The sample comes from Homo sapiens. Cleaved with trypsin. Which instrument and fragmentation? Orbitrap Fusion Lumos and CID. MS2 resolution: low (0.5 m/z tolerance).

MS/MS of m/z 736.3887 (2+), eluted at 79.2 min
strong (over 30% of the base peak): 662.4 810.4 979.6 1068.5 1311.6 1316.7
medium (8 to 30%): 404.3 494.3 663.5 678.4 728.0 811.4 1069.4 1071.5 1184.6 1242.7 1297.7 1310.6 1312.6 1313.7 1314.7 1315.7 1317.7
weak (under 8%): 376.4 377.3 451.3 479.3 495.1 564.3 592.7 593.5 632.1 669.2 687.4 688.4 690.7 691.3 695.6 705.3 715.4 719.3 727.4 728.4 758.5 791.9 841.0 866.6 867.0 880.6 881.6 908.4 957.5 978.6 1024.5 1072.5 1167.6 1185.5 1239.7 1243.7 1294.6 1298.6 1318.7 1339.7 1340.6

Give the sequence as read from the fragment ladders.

The precursor is at m/z 736.3887, its charge is 2+, and its neutral mass is 1470.763 Da.

Series: y; read from: C-terminus; start: water plus a proton (19.018):
y 662.4: +643.4 = a gap that this step does not resolve
y 908.4: +246.0 = a gap that could be D + M, or F + V, or M(+15.99) + V
y 1068.5: +160.1 = C(+57.02)
Beyond the last y ion, up to the whole peptide (MH+): 403.3 = V with the terminal +304.21

b series, read from the N-terminus, starting from a proton (1.007):
b1 404.3: +403.3 = V with the terminal +304.21
b2 564.3: +160.0 = C(+57.02)
b4 810.4: +246.1 = a gap that could be D + M, or F + V, or M(+15.99) + V
b5 957.5: +147.1 = F
b6 1071.5: +114.0 = N
b7 1184.6: +113.1 = L/I
b8 1297.7: +113.1 = L/I
Difference between MH+ less water and the last b ion: 156.1 = R

What the steps support is [TMTpro]-VC[Carbamidomethyl][gap 246.1]FNLLR; they leave the rest open. I and L are not distinguished.

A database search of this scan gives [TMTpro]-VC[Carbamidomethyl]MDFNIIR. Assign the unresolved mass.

- MD: calculated 246.067, observed 246.1
Calculated mass 1470.765 Da; observed 1470.763 Da.

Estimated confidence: secure
Explained peaks:
662.4: y5+
908.4: y7+ +MD
1068.5: y8+ +C[Carbamidomethyl]
404.3: b1+ +[TMTpro]-V
564.3: b2+ +C[Carbamidomethyl]
810.4: b4+ +MD
957.5: b5+ +F
1071.5: b6+ +N
1184.6: b7+ +I
1297.7: b8+ +I
678.4: b3-NH3+
1167.6: b7-NH3+
376.4: a1+
727.4: precursor-H2O++
663.5: y5+ isotope
811.4: b4+ isotope
1069.4: y8+ isotope
1072.5: b6+ isotope
1185.5: b7+ isotope
1298.6: b8+ isotope